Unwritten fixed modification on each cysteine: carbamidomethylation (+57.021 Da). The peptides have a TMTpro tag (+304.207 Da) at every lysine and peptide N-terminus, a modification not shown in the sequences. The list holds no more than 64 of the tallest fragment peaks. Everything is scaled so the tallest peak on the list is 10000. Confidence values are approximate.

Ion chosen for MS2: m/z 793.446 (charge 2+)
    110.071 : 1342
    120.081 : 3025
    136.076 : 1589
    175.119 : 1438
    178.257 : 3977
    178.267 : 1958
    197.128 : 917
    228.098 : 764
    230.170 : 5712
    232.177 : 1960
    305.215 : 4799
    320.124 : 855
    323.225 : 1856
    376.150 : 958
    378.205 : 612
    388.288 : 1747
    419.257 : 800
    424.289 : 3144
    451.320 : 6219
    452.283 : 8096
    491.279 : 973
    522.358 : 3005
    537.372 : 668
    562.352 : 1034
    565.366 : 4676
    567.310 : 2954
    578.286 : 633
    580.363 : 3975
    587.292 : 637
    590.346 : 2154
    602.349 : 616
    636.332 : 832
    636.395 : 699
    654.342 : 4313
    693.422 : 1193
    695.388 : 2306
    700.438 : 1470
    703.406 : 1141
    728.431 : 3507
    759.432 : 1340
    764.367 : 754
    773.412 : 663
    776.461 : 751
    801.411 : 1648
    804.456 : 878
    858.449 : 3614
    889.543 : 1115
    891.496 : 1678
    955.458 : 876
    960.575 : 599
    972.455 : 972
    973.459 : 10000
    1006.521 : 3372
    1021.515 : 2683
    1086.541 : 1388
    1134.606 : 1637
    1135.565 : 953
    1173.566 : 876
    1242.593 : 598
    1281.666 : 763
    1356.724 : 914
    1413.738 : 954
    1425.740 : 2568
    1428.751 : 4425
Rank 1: FLYYDEK 99%
Formula: C64[13C]14H114N10[15N]4O20; Calculated monoisotopic mass: 1584.8685 Da; Explained intensity: 43%; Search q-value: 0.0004; From protein: Hypoxia-inducible factor 1-alpha inhibitor (Hif1an, Q8BLR9); Position in protein: 100-106; Species: Mus musculus
Assignments: y1 451.320; y2 580.363; y3 695.388; y4 858.449; y5 1021.515; y6 1134.606; b1 452.283; b2 565.366; b3 728.431; b4 891.496; b5 1006.521; b6 1135.565; y2-H2O 562.352; a1 424.289; a2 537.372; a3 700.438; immonium F 120.081; immonium Y 136.076; whole tag 305.215

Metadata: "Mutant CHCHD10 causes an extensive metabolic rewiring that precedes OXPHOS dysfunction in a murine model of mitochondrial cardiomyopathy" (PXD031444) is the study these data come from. The sample was taken from Mus musculus. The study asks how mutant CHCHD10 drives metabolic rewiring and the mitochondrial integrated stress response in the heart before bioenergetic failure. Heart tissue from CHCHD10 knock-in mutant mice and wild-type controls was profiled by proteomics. Sample conditions: material: heart. Peptides were produced with trypsin as the protease. Acquisition details: instrument Orbitrap Fusion Lumos, fragmentation HCD.